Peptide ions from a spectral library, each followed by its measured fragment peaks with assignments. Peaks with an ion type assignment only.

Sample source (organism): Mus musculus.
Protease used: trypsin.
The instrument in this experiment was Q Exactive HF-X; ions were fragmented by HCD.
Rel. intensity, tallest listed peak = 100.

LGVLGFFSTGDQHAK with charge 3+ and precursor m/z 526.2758
110.072:8 H immonium
120.081:100 F immonium
129.102:14 y1-H2O
130.087:3 y1-NH3
143.118:7 a2
147.113:7 y1
157.098:3 int GV
171.113:20 b2
177.103:10 int GF-CO
185.165:9 int VL-CO
201.124:2 y2-NH3
205.097:9 int GF
207.113:3 int FS-CO
209.103:2 int HA
213.161:4 int VL
218.151:5 y2
235.108:6 int FS
266.125:3 int QH
267.150:7 int FF-CO
270.181:25 b3
295.145:3 int FF
318.181:10 int LGF
327.203:4 int GVLG
328.161:2 y6²⁺
352.166:5 int GFF
355.210:7 y3
369.681:3 y7-H2O²⁺
378.685:4 y7²⁺
422.199:4 y8²⁺
465.257:4 y4-H2O
466.243:4 y4-NH3
483.269:7 y4
486.732:2 y9-H2O²⁺
495.735:11 y9²⁺
559.364:3 a6
569.267:5 y10²⁺
587.360:3 b6
597.783:13 y11²⁺
645.327:5 y12-H2O²⁺
654.323:11 y12²⁺
655.317:25 y6
756.364:23 y7
843.397:42 y8
972.452:2 y9-H2O
990.465:22 y9
1137.539:3 y10
1194.555:9 y11
Confidence in the match: 99%

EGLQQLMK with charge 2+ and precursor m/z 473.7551
101.072:15 Q immonium
102.055:13 a1
104.053:5 M immonium
129.103:97 y1-H2O
130.087:42 y1-NH3
147.113:100 y1
169.061:16 b2-H2O
187.072:12 b2
260.144:4 y2-H2O
278.154:47 y2
282.145:20 b3-H2O
299.172:18 int GLQ
370.211:6 int LQQ
391.238:23 y3
410.204:22 b4-H2O
427.233:6 int GLQQ
502.269:21 y4-NH3
519.297:35 y4
538.263:21 b5-H2O
630.330:40 y5-NH3
647.355:29 y5
651.345:11 b6-H2O
760.439:8 y6
817.464:10 y7
Confidence in the match: 99%

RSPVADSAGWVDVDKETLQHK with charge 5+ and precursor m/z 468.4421
102.056:35 E immonium
110.072:80 H immonium
129.103:82 y1-H2O
130.086:36 y1-NH3
147.113:93 y1
159.091:87 W immonium
244.140:59 b2
267.149:28 y2-NH3
284.174:20 y2
412.271:27 a4
440.263:100 b4
442.259:35 y7²⁺
511.302:34 b5
606.814:69 y10²⁺
626.333:32 b6
656.350:76 y11²⁺
695.359:19 b7-H2O
777.901:76 y13²⁺
813.417:21 y14²⁺
Confidence in the match: 98%

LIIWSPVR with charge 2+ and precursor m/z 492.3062
158.094:2 y1-NH3
159.092:12 W immonium
175.120:13 y1
199.181:97 a2
227.176:58 b2
272.176:10 int IW-CO
300.174:8 int IW
340.262:4 b3
354.214:6 y3-NH3
370.218:2 y6-H2O²⁺
371.239:11 y3
379.220:3 y6²⁺
441.250:3 y4-NH3
458.273:52 y4
626.346:3 y5-H2O
644.352:76 y5
757.437:100 y6
870.518:6 y7
Confidence in the match: 99%